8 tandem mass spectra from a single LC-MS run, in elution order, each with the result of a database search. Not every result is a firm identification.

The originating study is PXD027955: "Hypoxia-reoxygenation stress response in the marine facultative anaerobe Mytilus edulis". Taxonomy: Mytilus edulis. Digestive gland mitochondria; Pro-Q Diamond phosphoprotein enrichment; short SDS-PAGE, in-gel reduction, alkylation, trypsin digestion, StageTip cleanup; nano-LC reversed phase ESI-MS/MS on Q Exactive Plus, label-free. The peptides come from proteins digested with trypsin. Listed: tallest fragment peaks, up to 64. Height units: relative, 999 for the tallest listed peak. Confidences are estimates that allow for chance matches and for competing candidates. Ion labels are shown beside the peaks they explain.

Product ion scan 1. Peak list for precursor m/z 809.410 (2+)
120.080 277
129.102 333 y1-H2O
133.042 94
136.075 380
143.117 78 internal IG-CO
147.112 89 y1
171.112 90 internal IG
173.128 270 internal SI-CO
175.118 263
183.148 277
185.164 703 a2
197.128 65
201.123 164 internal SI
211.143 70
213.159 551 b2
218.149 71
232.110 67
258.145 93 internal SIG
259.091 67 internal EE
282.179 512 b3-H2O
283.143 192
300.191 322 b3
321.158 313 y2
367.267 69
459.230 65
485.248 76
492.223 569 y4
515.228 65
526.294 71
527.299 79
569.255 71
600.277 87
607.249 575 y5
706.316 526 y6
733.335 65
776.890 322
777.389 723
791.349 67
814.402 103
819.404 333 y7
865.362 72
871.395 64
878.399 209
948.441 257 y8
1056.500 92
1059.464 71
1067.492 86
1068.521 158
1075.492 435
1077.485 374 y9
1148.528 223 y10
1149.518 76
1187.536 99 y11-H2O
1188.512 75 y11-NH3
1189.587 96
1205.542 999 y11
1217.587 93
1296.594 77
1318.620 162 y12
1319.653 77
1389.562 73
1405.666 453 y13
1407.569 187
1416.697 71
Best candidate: LVSIGAEEIVDGNC[Propionamide]K (moderate)

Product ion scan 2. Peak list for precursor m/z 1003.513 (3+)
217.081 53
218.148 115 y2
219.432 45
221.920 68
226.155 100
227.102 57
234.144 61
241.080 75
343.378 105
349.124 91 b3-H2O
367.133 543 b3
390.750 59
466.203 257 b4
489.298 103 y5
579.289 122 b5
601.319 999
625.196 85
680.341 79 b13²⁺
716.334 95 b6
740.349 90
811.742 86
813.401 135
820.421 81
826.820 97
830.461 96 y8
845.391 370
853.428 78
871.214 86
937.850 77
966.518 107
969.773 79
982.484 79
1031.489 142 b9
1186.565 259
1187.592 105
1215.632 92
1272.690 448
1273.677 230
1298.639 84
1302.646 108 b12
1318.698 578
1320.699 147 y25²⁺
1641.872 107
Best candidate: DNHVLHVTDTGIGM[Oxidation]TKNDLVNNLGTIAK isolated at M+2 (weak) or DNHVLHVTDTGIGM[Oxidation]TKN[Deamidated]DLVNNLGTIAK isolated at M+1 (very weak) or DNHVLHVTDTGIGM[Oxidation]TKNDLVNN[Deamidated]LGTIAK isolated at M+1 (very weak) or DNHVLHVTDTGIGM[Oxidation]TKNDLVN[Deamidated]NLGTIAK isolated at M+1 (very weak)
The 1 Da shift has two readings: isotope or deamidation.

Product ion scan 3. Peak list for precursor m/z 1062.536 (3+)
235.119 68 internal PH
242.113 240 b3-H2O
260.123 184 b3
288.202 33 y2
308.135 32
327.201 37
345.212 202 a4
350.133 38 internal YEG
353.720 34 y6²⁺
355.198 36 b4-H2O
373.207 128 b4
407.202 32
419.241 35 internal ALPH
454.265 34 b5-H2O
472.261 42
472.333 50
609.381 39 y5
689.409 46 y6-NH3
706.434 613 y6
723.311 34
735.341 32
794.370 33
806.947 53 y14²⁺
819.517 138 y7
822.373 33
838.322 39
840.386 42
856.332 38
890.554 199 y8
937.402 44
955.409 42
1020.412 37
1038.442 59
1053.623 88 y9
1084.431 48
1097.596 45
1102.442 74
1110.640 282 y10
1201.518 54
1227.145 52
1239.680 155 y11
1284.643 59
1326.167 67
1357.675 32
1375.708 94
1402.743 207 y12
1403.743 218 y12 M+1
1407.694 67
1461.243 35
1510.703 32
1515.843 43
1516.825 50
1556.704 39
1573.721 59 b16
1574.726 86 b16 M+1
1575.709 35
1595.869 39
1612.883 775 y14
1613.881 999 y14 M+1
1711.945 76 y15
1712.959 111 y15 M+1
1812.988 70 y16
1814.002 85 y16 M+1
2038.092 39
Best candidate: TTGIVM[Oxidation]DSGDGVSHTVPIYEGYALPHAILR (moderate)

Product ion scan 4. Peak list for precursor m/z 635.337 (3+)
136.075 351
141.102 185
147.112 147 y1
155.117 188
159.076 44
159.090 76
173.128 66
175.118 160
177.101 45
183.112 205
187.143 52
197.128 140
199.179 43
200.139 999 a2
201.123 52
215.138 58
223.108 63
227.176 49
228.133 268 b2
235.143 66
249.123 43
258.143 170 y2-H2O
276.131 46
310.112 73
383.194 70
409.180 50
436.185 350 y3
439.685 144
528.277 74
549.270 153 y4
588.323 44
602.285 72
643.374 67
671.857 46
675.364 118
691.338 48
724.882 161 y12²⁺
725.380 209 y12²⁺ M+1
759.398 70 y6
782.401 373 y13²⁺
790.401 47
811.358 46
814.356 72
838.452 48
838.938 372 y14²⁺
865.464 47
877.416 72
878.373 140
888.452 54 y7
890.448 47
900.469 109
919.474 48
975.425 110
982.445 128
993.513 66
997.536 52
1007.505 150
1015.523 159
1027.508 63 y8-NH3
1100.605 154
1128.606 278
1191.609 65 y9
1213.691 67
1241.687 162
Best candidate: NILN[Deamidated]GTVFREPILC[Carbamidomethyl]EK (strong)

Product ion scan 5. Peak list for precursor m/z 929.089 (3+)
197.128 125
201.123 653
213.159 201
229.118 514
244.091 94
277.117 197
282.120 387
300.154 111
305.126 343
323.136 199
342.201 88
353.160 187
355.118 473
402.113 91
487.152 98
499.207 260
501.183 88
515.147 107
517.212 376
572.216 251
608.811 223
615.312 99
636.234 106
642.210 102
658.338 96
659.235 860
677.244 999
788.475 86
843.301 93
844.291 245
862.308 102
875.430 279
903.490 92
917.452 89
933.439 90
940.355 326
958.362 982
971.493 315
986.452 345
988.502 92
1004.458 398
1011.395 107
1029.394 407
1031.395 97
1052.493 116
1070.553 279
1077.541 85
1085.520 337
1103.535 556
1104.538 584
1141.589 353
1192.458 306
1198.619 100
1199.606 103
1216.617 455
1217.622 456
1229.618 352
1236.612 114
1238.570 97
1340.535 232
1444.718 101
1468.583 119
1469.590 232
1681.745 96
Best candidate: unidentified

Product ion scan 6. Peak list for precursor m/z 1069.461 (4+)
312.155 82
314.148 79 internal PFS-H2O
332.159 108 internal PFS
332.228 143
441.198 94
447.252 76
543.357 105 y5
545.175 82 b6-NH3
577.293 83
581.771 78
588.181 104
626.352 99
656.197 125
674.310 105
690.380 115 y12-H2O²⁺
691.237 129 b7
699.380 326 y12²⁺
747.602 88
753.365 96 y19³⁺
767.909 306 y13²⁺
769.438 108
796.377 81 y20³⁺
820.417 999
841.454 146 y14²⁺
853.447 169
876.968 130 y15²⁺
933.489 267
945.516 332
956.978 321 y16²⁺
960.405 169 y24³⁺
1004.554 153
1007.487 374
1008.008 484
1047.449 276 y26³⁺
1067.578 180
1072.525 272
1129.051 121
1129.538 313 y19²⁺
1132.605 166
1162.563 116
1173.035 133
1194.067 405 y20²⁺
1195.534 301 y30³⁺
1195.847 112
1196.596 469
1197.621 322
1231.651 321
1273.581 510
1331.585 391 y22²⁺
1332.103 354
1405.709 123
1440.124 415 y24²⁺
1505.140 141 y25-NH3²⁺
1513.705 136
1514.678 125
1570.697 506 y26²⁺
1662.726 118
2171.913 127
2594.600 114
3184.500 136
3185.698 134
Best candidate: GAGM[Oxidation]DNEPFSINFGC[Carbamidomethyl]DC[Carbamidomethyl]EN[Deamidated]ETC[Carbamidomethyl]AFHFNPRPNEGVVIR (very weak)

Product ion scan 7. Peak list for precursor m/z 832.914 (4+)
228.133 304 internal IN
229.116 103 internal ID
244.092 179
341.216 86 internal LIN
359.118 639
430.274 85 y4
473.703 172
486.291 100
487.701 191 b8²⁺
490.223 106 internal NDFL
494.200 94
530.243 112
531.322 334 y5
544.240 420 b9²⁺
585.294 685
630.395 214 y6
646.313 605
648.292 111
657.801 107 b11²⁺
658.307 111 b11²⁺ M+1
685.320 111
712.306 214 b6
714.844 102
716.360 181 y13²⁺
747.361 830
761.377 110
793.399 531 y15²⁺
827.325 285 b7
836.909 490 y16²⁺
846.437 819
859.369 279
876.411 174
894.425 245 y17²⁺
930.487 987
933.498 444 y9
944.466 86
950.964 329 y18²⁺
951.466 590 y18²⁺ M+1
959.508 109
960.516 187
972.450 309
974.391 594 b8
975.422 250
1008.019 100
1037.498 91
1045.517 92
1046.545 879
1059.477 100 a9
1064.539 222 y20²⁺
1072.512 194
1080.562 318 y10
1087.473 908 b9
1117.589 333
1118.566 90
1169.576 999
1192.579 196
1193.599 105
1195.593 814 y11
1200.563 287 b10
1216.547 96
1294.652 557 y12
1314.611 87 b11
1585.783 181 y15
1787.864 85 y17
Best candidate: DPDNRNDFLINLIDSPGHVDFSSEVTAALR isolated at M+1 (very strong)

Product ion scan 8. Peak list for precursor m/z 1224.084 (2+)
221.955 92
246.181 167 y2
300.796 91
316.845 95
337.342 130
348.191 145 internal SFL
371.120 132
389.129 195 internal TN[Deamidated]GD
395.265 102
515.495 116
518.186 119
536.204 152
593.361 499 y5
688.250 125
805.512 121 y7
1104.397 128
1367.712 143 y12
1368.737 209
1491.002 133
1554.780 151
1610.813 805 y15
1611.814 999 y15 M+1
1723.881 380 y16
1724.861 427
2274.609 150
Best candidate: STN[Deamidated]GDTFLGGEDFDNALVSFLVK (strong)